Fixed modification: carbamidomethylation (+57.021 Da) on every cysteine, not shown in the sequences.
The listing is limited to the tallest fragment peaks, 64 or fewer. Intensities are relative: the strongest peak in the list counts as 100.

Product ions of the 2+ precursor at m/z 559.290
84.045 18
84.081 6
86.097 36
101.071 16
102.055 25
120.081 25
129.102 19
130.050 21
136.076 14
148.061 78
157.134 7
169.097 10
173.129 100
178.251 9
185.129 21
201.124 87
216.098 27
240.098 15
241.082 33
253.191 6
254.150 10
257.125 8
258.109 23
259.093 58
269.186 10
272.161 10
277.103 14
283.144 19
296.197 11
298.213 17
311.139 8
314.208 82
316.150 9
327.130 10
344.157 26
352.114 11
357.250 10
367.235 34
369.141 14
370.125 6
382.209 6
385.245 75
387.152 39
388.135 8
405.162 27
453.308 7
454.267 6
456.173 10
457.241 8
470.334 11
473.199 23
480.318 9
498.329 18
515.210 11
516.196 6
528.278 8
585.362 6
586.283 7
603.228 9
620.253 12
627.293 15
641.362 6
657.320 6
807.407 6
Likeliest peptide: SLLALSQQEE [very strong]
Mods: none | Explained intensity: 78% | From protein: U3 small nucleolar RNA-associated protein 14 homolog A (UTP14A, Q9BVJ6) | Residues: 9-18 | Species: Homo sapiens | Precursor neutral mass: 1116.565 Da | Order taken from the database: S1-L2
Interpreted peaks: a2 (173.129) | b2 (201.124) | b3 (314.208) | y1 (148.061) | b4 (385.245) | y2-18 (259.093) | y3-18 (387.152) | Imm-L/I (86.097) | b4-18 (367.235) | int. SQ (216.098) | y3 (405.162) | int. SQQ (344.157) | Imm-E (102.055) | int. QE (258.109) | int. SQQE (473.199) | y1-18 (130.050) | int. LA (185.129) | Imm-E-18 (84.045) | b5 (498.329) | int. LLA (298.213) | Imm-Q (101.071) | int. QE-18 (240.098) | y2 (277.103) | y5 (620.253) | y4-18 (515.210) | b3-18 (296.197) | a5 (470.334) | int. ALS (272.161) | a4 (357.250) | int. ALS-18 (254.150) | b5-18 (480.318) | y5-17 (603.228) | int. QQ (257.125) | int. LSQQ (457.241) | y3-17 (388.135) | int. LA-28 (157.134) | y4-17 (516.196) | b6 (585.362)

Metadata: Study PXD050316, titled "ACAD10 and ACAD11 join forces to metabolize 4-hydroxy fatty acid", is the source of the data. The sample is from Homo sapiens. Experimental condition: material: cell lysate affinity pull-down; extract: anti-HA pull-down. Digested with Glu-C. For these measurements the instrument was Orbitrap Fusion Lumos and fragmentation was done by HCD.